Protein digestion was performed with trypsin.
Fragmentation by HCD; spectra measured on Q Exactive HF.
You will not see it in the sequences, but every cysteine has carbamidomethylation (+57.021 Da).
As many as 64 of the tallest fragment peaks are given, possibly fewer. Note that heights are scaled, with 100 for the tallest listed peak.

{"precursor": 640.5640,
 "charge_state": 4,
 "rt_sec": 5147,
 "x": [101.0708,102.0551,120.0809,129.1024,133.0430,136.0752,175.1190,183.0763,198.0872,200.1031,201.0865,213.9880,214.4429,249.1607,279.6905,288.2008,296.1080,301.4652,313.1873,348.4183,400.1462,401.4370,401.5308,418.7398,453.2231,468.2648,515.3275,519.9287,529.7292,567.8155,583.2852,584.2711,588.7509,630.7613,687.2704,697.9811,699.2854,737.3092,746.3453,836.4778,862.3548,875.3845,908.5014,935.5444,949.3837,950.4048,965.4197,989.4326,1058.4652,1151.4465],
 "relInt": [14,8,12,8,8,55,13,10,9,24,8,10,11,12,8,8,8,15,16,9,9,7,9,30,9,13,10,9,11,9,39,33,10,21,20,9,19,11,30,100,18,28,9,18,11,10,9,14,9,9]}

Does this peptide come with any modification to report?
No, none.

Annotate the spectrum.
Imm-Q (101.0708), Imm-E (102.0551), Imm-C(cam) (133.0430), Imm-Y (136.0752), y1 (175.1190), int. AQ (200.1031), int. LAQ (313.1873), y8(2+) (418.7398), b4 (468.2648), y5 (515.3275), y11(2+) (567.8155), b5 (583.2852), b6 (746.3453), y8 (836.4778), b7 (875.3845), y9 (935.5444), b8 (989.4326), b18(2+) (1058.4652)

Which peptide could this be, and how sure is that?
RPVDDYENCYLAQVPSHAVVAR
ID confidence: almost certain

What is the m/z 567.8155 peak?
The annotation at m/z 567.8155 is y11(2+), which stands for the last 11 residues (AQVPSHAVVAR), charge 2+.

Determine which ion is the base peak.
You are looking at y8 at m/z 836.4778, which corresponds to the last 8 residues (PSHAVVAR), charge 1+.

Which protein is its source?
Serotransferrin (TF, P09571), residues 237 to 258; it is shared, with other genes numbering 35.

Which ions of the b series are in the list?
b4, b5, b6, b7, b8 and b18.